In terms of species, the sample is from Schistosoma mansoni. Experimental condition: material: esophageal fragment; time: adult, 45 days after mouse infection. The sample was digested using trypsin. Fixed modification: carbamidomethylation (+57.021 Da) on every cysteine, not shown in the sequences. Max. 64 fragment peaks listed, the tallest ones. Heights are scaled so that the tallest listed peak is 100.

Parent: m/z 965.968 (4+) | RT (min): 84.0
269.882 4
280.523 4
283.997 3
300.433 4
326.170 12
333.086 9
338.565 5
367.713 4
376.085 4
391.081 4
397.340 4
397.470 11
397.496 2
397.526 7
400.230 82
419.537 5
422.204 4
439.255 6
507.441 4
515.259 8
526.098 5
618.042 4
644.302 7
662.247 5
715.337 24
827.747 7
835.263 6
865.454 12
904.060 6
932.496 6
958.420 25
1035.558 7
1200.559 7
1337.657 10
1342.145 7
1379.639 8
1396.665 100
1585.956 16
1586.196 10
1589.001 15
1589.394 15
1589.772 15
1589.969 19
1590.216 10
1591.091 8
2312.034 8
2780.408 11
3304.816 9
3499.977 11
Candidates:
1) KSNFFQLVAEDGIQLTDCGDIIPVELNEAEDPQR (90%)
Chemical formula: C167H262N44O59S; Calculated monoisotopic mass: 3859.8574 Da; Bond coverage: 9 of 33; Protein: Arginase (Q6WVP6); Protein positions: 49-82; Measured neutral mass: 3859.843 Da
Fragment matches: y3 400.230 | y4 515.259 | y5 644.302 | y6 715.337 | y8 958.420 | y10 1200.559 | y12 1396.665 | b7 865.454 | b9 1035.558 | y12-NH3 1379.639 | internal-PVE 326.170 | internal-DCG 333.086 | internal-DIIP 439.255